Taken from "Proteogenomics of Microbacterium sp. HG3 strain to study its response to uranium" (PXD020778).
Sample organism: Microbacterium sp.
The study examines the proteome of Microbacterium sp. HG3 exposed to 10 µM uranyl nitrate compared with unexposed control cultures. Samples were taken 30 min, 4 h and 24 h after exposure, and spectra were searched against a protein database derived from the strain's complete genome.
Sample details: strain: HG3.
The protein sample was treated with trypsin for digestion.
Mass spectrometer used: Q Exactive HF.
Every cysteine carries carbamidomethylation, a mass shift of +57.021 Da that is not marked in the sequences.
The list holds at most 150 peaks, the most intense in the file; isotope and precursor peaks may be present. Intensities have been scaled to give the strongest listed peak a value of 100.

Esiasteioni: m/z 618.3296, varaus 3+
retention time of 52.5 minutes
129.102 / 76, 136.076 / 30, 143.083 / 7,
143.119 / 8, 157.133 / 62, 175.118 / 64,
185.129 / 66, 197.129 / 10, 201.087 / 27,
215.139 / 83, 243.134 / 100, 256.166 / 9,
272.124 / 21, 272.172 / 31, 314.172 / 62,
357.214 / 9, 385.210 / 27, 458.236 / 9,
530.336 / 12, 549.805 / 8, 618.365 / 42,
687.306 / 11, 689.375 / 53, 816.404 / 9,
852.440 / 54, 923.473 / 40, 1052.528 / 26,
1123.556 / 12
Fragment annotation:
175.118 y(1) +R
530.336 y(4) +EIL
549.805 y(9)++
243.134 b(2) +LE
314.172 b(3) +A
385.210 b(4) +A
852.440 b(9)
1052.528 b(11) +EA
215.139 a(2)
357.214 a(4)
143.083 internal AA
157.133 internal AI-CO
185.129 internal AI
201.087 internal EA
256.166 internal AAI
272.124 internal EAA
Assignment: LEAAIAADPEARDEILR, very strong, 99%
Mods: none | Calculated monoisotopic mass: 1851.9690 Da | Error: -1.1 ppm | Cleavages seen: 8 of 16 | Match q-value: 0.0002 | Measured neutral mass: 1851.967 Da | Residues the ladder does not order: L1-E2, I5-D8, E10-A11, R12-D13, E14-L16